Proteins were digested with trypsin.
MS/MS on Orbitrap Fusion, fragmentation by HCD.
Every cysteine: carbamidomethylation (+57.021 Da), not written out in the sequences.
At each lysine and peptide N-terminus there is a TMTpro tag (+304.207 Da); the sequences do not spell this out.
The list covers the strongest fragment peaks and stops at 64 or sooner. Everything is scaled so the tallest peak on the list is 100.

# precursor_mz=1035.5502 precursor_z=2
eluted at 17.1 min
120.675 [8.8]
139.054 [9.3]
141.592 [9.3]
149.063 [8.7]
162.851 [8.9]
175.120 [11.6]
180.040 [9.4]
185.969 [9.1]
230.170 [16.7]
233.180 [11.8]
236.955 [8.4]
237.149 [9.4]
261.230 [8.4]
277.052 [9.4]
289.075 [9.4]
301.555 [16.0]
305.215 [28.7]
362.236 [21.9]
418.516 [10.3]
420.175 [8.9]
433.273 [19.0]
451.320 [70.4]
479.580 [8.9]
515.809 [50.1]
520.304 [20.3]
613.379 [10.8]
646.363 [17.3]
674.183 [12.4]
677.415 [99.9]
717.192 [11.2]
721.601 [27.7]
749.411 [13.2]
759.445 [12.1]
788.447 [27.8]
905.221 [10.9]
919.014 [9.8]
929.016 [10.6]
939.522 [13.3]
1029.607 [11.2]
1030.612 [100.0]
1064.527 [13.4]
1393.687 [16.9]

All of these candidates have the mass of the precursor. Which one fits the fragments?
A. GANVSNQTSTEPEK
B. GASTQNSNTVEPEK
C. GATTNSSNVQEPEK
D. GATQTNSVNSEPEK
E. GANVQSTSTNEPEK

GASTQNSNTVEPEK (B).

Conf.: confident
Peaks accounted for: 677.415: y3; 451.320: y1; 305.215: cleaved tag; 788.447: y4-18; 362.236: b1; 520.304: b3; 433.273: b2; 1393.687: b11; 1064.527: b8; 749.411: b5